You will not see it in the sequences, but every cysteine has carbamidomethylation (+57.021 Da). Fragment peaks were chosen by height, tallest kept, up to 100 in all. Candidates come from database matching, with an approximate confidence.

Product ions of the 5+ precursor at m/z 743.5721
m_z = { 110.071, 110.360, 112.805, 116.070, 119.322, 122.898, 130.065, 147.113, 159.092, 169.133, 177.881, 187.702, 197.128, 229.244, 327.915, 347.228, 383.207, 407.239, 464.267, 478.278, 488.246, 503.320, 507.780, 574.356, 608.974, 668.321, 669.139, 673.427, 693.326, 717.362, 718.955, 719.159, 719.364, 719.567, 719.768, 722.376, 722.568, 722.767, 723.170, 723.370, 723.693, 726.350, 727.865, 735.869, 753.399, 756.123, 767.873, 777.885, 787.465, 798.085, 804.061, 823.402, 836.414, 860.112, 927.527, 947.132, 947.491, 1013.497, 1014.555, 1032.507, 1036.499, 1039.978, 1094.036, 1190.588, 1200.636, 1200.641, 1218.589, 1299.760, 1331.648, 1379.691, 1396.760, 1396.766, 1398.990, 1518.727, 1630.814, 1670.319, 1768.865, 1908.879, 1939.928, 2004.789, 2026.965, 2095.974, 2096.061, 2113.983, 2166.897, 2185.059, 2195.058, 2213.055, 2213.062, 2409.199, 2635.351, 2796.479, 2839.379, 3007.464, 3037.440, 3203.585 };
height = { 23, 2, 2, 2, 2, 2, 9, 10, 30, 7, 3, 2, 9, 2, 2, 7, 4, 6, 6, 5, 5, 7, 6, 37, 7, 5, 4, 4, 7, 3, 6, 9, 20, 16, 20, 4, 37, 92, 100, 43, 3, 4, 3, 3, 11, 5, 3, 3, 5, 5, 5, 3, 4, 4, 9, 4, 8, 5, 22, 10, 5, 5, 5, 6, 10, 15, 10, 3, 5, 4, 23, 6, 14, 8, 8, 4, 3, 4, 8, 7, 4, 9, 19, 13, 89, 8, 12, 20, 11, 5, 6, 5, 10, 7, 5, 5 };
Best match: no peptide assigned
Observed mass: 3712.824 Da

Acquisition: The study develops a visible light-driven photocatalytic conversion of tetrazoles into nitrile imines that react with carboxylic acids in water, used to label carboxylic acid residues in proteins. Purified model proteins (bovine serum albumin, aldolase, chymotrypsinogen, glutathione S-transferase) and a control versus probe-treated sample were analysed by mass spectrometry to identify labelled sites. Conditions of this sample: material: aldolase protein. The protein sample was treated with trypsin for digestion. Fragmentation technique: HCD.